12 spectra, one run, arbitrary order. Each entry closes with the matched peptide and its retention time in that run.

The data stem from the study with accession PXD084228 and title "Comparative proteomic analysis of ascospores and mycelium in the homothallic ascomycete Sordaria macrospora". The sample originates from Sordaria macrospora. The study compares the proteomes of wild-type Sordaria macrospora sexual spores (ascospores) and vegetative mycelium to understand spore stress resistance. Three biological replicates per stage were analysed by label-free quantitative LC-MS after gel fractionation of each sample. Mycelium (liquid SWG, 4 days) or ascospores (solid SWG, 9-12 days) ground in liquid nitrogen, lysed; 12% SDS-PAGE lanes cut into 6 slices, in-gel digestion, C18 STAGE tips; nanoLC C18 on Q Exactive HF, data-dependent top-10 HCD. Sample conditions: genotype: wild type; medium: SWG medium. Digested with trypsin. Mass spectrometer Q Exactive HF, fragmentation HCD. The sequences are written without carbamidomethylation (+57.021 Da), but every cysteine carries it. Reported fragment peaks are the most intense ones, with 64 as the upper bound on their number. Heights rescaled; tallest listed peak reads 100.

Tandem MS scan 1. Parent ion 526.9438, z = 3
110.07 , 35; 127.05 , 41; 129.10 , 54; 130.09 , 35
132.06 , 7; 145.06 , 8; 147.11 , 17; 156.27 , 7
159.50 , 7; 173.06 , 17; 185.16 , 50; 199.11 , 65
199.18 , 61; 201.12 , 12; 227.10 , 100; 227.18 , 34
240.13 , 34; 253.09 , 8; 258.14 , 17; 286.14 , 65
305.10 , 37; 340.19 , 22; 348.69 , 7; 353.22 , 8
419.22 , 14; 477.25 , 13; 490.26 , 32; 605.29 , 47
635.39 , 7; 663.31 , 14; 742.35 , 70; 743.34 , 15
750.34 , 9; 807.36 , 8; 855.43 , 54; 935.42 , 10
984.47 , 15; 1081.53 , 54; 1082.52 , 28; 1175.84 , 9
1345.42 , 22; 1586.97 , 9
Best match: GDIIVPELHDASGQK
Reliability: firm, 99%
Explained peaks: int. PE (227.10), y7 (742.35), int. PE-CO (199.11), b3 (286.14), int. II-CO (199.18), y1-H2O (129.10), y8 (855.43), y10 (1081.53), y6 (605.29), imm(H) (110.07), y1-NH3 (130.09), int. II (227.18), y5 (490.26), int. PEL (340.19), y1 (147.11), a3 (258.14), b2 (173.06), y9 (984.47), y4 (419.22), int. PELHDA (663.31), int. PELH (477.25), int. HD (253.09), a2 (145.06)
Retention time: 30.5 min

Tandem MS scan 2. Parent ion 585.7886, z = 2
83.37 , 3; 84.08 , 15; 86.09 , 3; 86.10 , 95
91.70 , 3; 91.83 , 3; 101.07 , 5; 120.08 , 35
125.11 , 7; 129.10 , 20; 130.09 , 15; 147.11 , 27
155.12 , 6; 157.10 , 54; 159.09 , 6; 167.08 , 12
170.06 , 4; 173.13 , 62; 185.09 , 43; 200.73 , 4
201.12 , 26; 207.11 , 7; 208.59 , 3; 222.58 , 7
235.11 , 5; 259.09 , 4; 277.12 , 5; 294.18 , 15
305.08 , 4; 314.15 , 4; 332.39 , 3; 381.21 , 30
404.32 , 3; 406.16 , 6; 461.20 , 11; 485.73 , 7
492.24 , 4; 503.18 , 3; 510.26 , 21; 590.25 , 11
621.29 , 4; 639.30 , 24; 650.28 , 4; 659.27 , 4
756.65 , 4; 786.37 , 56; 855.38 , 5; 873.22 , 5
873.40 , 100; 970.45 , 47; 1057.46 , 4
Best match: LSPSFEESFK
Reliability: firm, 99%
Explained peaks: y7 (873.40), imm(L/I) (86.10), a2 (173.13), y6 (786.37), int. SP-CO (157.10), y8 (970.45), int. SP (185.09), imm(F) (120.08), y3 (381.21), y1 (147.11), b2 (201.12), y5 (639.30), y4 (510.26), y1-H2O (129.10), imm(K-NH3) (84.08), y2 (294.18), y1-NH3 (130.09), int. SP-H2O (167.08), int. PSFE (461.20), int. PSFEE (590.25), y8++ (485.73), int. SF-CO (207.11), int. FEE (406.16), int. FE (277.12), int. SF (235.11), y7-H2O (855.38), y4-H2O (492.24), y5-H2O (621.29)
Retention time: 34.1 min

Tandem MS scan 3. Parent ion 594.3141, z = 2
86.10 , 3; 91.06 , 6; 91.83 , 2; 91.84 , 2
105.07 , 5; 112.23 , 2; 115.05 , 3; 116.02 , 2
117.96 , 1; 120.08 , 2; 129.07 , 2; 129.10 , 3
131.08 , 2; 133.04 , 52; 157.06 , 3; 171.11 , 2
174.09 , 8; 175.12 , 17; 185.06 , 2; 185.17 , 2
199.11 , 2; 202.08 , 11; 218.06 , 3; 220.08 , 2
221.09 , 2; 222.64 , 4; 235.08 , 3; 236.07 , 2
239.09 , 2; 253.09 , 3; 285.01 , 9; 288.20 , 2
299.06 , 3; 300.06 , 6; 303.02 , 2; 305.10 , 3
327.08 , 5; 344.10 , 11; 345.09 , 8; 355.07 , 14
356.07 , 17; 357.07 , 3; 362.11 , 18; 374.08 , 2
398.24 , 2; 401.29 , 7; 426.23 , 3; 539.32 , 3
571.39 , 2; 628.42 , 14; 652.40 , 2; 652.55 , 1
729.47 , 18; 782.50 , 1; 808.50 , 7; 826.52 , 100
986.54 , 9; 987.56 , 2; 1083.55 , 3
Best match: NSCPTGGILIR
Reliability: firm, 99%
Explained peaks: y8 (826.52), imm(C(cam)) (133.04), y7 (729.47), b3 (362.11), y1 (175.12), y6 (628.42), b3-H2O (344.10), b2 (202.08), y9 (986.54), a2 (174.09), b3-NH3 (345.09), y3 (401.29), y8-H2O (808.50), imm(L/I) (86.10), int. GG (115.05), int. PTGGI (426.23), int. PTGGIL (539.32), int. GI (171.11), y5 (571.39), int. PT (199.11), y2 (288.20), b2-NH3 (185.06)
Retention time: 26.7 min

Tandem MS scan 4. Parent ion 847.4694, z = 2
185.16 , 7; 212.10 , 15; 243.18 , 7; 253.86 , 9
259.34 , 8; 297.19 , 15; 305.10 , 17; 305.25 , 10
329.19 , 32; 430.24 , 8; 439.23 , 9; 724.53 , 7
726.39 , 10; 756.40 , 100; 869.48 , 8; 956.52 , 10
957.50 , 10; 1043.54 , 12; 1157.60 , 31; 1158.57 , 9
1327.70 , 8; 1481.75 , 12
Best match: IVPGGLNSSLPQTTPGR
Reliability: firm, 99%
Explained peaks: y7 (756.40), y3 (329.19), y11 (1157.60), int. PGG (212.10), y10 (1043.54), y15 (1481.75), y9 (956.52), int. PGGLN (439.23), y8 (869.48), y4 (430.24), y13 (1327.70), a2 (185.16)
Retention time: 36.6 min

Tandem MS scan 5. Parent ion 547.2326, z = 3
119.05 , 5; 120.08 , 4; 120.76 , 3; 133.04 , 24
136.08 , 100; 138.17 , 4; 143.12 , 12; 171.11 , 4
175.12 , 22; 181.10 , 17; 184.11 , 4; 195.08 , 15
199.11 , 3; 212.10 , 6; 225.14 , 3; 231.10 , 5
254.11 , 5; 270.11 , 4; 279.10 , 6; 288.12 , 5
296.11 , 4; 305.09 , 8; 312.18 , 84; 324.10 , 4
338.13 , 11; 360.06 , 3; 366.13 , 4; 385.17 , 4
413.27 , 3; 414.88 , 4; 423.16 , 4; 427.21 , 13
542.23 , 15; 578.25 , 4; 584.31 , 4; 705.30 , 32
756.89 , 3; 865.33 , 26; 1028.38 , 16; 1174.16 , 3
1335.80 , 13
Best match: NPTEGIYCYDDHR
Reliability: firm, 99%
Explained peaks: imm(Y) (136.08), y2 (312.18), y5 (705.30), y6 (865.33), imm(C(cam)) (133.04), y1 (175.12), int. PT-H2O (181.10), y7 (1028.38), b2-NH3 (195.08), y4 (542.23), y3 (427.21), int. GI-CO (143.12), int. YD (279.10), b2 (212.10), int. TEG (288.12), int. TE (231.10), a2 (184.11), int. GI (171.11), int. YC (324.10), int. YC-CO (296.11), int. PTEG (385.17), int. TEG-H2O (270.11), int. PT (199.11)
Retention time: 21.5 min

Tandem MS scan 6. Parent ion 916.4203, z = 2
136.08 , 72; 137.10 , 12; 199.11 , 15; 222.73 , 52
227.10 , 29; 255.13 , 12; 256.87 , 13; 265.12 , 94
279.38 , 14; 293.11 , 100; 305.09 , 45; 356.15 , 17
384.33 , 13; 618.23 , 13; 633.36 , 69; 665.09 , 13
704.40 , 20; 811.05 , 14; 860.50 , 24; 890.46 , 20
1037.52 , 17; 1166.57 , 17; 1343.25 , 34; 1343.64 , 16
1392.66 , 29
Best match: YEFPEEFDAAPFLEK
Reliability: good, 90%
Explained peaks: b2 (293.11), a2 (265.12), imm(Y) (136.08), y5 (633.36), int. PE (227.10), y12 (1392.66), y6 (704.40), y8 (890.46), int. PEE (356.15), y10 (1166.57), y9 (1037.52), int. PE-CO (199.11)
Retention time: 71.7 min

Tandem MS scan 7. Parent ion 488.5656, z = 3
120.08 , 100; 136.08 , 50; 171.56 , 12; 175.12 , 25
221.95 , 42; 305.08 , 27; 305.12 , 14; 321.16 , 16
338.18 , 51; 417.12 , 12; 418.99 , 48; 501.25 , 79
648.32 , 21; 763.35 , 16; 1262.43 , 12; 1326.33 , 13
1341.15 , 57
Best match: KKEEADDFYYR
Reliability: firm, 99%
Explained peaks: imm(F) (120.08), y3 (501.25), y2 (338.18), imm(Y) (136.08), y1 (175.12), y4 (648.32), y5 (763.35), y2-NH3 (321.16)
Retention time: 17.5 min

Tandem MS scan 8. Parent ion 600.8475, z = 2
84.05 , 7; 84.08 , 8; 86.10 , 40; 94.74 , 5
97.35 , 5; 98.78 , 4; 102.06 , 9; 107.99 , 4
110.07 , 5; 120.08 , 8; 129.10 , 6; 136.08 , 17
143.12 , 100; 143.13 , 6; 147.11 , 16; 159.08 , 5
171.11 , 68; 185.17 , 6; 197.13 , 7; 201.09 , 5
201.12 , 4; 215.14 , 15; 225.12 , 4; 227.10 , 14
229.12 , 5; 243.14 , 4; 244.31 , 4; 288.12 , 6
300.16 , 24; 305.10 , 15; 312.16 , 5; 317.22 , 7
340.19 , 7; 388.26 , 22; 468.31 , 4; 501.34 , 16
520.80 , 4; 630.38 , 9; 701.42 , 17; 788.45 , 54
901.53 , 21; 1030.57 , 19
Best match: AVELSAELAGLK
Reliability: firm, 99%
Explained peaks: a2 (143.12), b2 (171.11), y8 (788.45), imm(L/I) (86.10), b3 (300.16), y4 (388.26), y9 (901.53), y10 (1030.57), y7 (701.42), y1 (147.11), y5 (501.34), int. EL-CO (215.14), y6 (630.38), imm(E) (102.06), imm(K-NH3) (84.08), y3 (317.22), imm(E-H2O) (84.05), y1-H2O (129.10), int. SAE (288.12), int. SA (159.08), int. VE (229.12), int. AE (201.09), int. EL (243.14), int. LS (201.12), int. EL-H2O (225.12)
Retention time: 46.5 min

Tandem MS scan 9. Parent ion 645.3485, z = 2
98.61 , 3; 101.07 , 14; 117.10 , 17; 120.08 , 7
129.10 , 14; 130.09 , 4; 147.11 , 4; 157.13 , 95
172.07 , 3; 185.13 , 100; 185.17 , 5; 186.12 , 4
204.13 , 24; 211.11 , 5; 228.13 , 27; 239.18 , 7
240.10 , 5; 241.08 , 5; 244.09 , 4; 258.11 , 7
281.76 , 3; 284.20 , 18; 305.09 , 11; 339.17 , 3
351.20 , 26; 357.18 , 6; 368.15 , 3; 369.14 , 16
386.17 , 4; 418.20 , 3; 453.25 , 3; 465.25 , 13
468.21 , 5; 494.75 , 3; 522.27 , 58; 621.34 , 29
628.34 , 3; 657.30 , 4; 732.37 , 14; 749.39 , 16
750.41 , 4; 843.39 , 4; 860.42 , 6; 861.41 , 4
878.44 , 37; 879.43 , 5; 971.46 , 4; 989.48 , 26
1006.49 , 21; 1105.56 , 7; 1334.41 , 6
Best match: ALVQEQVGNFGK
Reliability: firm, 99%
Explained peaks: b2 (185.13), a2 (157.13), y5 (522.27), y8 (878.44), y6 (621.34), int. VQ (228.13), y9-NH3 (989.48), y3 (351.20), y2 (204.13), y9 (1006.49), b3 (284.20), y7 (749.39), y7-NH3 (732.37), imm(Q) (101.07), y1-H2O (129.10), y4 (465.25), int. QE (258.11), imm(F) (120.08), y10 (1105.56), y8-H2O (860.42), int. VQE (357.18), int. QE-H2O (240.10), y1-NH3 (130.09), y1 (147.11), b7-H2O (750.41), y2-H2O (186.12), y8-NH3 (861.41), int. QEQ (386.17), int. GN (172.07), int. VQE-H2O (339.17), y9-H2O++ (494.75)
Retention time: 29.1 min

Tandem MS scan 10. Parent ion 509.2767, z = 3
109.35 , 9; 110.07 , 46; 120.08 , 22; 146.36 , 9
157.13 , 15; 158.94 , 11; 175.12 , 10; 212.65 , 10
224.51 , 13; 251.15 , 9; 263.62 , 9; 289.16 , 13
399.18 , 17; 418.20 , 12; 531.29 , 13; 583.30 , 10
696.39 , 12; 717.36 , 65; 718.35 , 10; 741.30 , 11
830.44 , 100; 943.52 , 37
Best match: LAFNHILGELENR
Reliability: firm, 99%
Explained peaks: y7 (830.44), y6 (717.36), imm(H) (110.07), y8 (943.52), imm(F) (120.08), int. FNH (399.18), a2 (157.13), y4 (531.29), y2 (289.16), b6 (696.39), y3 (418.20), b5 (583.30), y1 (175.12)
Retention time: 51.4 min

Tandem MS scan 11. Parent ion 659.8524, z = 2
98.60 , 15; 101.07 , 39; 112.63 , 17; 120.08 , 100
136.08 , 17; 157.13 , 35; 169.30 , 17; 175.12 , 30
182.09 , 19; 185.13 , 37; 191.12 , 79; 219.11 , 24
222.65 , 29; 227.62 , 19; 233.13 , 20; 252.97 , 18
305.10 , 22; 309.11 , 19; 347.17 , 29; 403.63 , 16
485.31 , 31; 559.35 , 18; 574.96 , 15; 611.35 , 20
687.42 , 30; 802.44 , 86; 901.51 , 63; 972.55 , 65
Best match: AFQAVDQSILAR
Reliability: good, 90%
Explained peaks: imm(F) (120.08), y7 (802.44), a2 (191.12), y9 (972.55), y8 (901.51), imm(Q) (101.07), int. LA (185.13), int. LA-CO (157.13), y1 (175.12), y6 (687.42), b3 (347.17), b2 (219.11), y5 (559.35)
Retention time: 39.9 min

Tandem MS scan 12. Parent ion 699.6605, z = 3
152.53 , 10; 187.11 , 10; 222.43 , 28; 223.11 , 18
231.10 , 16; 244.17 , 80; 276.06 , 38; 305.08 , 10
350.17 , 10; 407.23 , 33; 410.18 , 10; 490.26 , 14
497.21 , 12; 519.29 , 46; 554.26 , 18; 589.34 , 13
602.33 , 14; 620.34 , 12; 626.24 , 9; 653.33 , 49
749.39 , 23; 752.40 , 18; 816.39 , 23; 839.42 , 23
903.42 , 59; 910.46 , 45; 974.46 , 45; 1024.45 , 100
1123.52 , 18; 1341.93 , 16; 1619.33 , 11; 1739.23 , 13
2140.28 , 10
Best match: KFGSVTECDVASYVM(ox)YPK
Reliability: firm, 99%
Explained peaks: b9 (1024.45), y2 (244.17), y7 (903.42), y5 (653.33), b5 (519.29), y8 (974.46), y8-CH4SO (910.46), int. CD (276.06), y3 (407.23), y6 (816.39), b7 (749.39), y7-CH4SO (839.42), y6-CH4SO (752.40), y4 (554.26), b10 (1123.52), int. TE (231.10), y4-CH4SO (490.26), b6-H2O (602.33), y5-CH4SO (589.34), b6 (620.34), int. SYVM(ox) (497.21), int. YVM(ox) (410.18), int. SV (187.11)
Retention time: 43.5 min